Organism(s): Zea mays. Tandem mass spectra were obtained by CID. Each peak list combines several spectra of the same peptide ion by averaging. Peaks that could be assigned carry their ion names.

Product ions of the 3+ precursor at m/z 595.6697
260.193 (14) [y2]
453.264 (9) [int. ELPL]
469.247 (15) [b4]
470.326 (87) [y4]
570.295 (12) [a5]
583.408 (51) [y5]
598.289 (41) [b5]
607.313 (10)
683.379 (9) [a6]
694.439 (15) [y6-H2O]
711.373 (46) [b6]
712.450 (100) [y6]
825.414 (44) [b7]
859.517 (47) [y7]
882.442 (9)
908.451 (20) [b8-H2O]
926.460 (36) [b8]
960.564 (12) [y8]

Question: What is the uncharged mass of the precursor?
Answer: Mass (neutral) 1783.987 Da, computed as (m/z − 1.00728) × 3.

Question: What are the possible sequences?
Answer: AFLHEINTFELPLLK
Posterior probability: 0.99
Not ruled out: nothing close

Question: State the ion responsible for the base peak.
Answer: The ion observed at m/z 712.450 is y6. It represents the last 6 residues (ELPLLK), charge 1+.

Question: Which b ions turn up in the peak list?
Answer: b4, b5, b6, b7 and b8.

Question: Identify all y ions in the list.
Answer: y2, y4, y5, y6, y7 and y8.